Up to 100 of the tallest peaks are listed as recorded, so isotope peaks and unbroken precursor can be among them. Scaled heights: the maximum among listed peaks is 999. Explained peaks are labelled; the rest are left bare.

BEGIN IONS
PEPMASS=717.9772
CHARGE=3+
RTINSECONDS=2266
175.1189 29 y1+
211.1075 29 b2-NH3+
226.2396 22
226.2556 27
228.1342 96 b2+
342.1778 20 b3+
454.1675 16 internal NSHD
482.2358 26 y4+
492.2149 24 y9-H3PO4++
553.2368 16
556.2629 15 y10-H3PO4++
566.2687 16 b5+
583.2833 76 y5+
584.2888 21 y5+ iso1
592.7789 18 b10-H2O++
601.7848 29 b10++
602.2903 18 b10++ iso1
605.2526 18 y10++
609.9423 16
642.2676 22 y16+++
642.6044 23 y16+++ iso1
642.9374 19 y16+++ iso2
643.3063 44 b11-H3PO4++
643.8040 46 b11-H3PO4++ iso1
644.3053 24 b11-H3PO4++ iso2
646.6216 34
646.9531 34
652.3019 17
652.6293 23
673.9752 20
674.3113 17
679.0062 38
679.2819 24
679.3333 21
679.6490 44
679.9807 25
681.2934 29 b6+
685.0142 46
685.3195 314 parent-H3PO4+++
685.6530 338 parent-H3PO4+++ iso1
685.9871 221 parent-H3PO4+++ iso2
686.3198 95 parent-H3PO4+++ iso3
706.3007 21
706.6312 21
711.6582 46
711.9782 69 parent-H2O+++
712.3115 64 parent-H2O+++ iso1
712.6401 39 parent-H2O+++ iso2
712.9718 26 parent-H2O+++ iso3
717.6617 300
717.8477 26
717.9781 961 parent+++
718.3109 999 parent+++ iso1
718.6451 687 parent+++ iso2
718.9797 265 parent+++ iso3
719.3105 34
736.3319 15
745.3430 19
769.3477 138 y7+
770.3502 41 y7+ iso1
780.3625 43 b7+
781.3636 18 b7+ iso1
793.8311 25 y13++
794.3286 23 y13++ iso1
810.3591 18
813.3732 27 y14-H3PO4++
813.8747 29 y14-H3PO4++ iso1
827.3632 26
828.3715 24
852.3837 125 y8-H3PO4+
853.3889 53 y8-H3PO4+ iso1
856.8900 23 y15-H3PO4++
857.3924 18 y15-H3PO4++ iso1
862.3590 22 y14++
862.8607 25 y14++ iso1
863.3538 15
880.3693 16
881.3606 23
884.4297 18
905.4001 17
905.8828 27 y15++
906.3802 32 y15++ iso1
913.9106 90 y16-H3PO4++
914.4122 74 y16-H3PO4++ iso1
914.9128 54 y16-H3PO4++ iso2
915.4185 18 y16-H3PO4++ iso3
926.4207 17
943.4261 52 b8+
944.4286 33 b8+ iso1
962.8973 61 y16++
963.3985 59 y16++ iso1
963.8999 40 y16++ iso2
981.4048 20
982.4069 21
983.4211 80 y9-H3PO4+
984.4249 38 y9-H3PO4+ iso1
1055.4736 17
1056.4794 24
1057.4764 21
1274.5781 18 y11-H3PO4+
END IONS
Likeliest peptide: VQNSHDVYKMT[+79.9663]GETGSYR
Reliability: high
Error: +0.2 ppm
Backbone bonds with an ion: 12 of 17
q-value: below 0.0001
From protein: Serine/threonine-protein kinase VIK (VIK, Q9XI87)
Protein positions: 314-331
Neutral mass: 2150.910 Da
Residues the ladder does not order: V1-Q2, K9-M10, G12-E13, G15-Y17

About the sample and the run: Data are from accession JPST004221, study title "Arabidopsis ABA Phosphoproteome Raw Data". The sample was taken from Arabidopsis thaliana. Conditions of this sample: strain: Col-0; genotype: wild type; material: root; treatment: abscisic acid (ABA); dose: 50 µM; time: 0 min; extract: phosphopeptide enrichment (HAMMOC). Proteolysis: trypsin. Acquired on Q Exactive with HCD.